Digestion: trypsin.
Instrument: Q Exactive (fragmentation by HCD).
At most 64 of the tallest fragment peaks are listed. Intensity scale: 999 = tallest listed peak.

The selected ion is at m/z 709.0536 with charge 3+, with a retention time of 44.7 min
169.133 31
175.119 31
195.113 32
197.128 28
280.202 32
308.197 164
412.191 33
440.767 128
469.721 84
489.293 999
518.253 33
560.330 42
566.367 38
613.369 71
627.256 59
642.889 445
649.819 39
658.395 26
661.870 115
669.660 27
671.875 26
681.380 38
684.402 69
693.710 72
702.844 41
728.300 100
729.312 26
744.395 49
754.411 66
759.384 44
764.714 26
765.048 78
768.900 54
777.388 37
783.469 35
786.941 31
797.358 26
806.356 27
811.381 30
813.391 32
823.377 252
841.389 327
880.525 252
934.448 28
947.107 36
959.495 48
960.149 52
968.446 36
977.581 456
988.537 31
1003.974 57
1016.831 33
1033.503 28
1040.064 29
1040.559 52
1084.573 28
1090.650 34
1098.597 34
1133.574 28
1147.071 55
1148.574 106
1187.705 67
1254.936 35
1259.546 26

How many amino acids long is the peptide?
Number of residues: 19.

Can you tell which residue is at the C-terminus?
Arginine, R.

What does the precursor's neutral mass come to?
The value is 2124.139 Da, the product of (m/z − 1.00728) and 3.

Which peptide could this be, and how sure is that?
NHM(ox)DITIPPLPPVAPEVLR - 99%

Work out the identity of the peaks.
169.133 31 internal PV-CO
175.119 31 y1
195.113 32 internal PP
197.128 28 internal PV
280.202 32 ?
308.197 164 internal IPP
412.191 33 b7-H2O++
440.767 128 y8++
469.721 84 b8++
489.293 999 y9++
518.253 33 b9++
560.330 42 ?
566.367 38 ?
613.369 71 y5
627.256 59 b5
642.889 445 y12++
649.819 39 ?
658.395 26 ?
661.870 115 ?
669.660 27 ?
671.875 26 ?
681.380 38 ?
684.402 69 y6
693.710 72 ?
702.844 41 ?
728.300 100 b6
729.312 26 ?
744.395 49 ?
754.411 66 ?
759.384 44 ?
764.714 26 ?
765.048 78 ?
768.900 54 ?
777.388 37 b7-CH4SO
783.469 35 y7
786.941 31 ?
797.358 26 ?
806.356 27 ?
811.381 30 ?
813.391 32 a7
823.377 252 b7-H2O
841.389 327 b7
880.525 252 y8
934.448 28 ?
947.107 36 ?
959.495 48 ?
960.149 52 ?
968.446 36 ?
977.581 456 y9
988.537 31 ?
1003.974 57 ?
1016.831 33 ?
1033.503 28 ?
1040.064 29 ?
1040.559 52 ?
1084.573 28 b10-CH4SO
1090.650 34 y10
1098.597 34 ?
1133.574 28 ?
1147.071 55 ?
1148.574 106 b10
1187.705 67 y11
1254.936 35 ?
1259.546 26 ?

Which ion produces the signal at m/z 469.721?
It is b8++ at m/z 469.721: the first 8 residues (NHMDITIP), charge 2+.